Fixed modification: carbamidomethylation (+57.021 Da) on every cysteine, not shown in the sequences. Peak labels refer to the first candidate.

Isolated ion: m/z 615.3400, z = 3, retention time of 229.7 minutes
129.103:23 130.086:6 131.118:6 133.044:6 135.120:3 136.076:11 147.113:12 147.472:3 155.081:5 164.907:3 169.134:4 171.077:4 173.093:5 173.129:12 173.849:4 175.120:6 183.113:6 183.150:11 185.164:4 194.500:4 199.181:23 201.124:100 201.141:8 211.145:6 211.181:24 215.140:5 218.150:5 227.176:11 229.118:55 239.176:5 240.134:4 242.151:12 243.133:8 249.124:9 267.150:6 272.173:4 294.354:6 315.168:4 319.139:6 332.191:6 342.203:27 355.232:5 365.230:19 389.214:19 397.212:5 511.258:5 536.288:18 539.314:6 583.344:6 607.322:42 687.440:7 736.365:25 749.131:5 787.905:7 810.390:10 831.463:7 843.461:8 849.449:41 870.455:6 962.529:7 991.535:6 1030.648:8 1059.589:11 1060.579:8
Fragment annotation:
- 201.124: a2
- 229.118: b2
- 607.322: y6
- 849.449: y8
- 342.203: b3
- 736.365: y7
- 199.181: internal-II-28
- 129.103: y1-18
- 389.214: y4
- 536.288: y5
- 147.113: y1
- 242.151: internal-LQ
- 227.176: internal-II
- 183.150: internal-PL-28
- 1059.589: y10
- 243.133: internal-LE
- 962.529: y9
- 130.086: y1-17
- 211.145: internal-PL
- 583.344: b5
- 319.139: internal-FGN
- 332.191: y3
- 355.232: internal-ILQ
- 215.140: internal-LE-28
- 218.150: y2
- 315.168: y3-17
Match: DIILQSNPLLEAFGNAK with an M+1 precursor (very likely, 90%)
Modified residues: none; Chemical formula: C83H135N21O26; Intensity explained: 65%; Backbone bonds with an ion: 13 of 16; Precursor neutral mass: 1842.998 Da (M+1 peak); Order not fixed by the main ion series: D1-I2, L4-Q5, S6-N7

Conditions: The sample comes from Homo sapiens. Sample conditions: material: colon mucosa biopsy (sigmoid); clinical group: ulcerative colitis (non-inflamed tissue); method: nanoLC C18, Q Exactive Plus, positive DDA, label-free. The digesting enzyme was trypsin. Fragment ions were generated by HCD.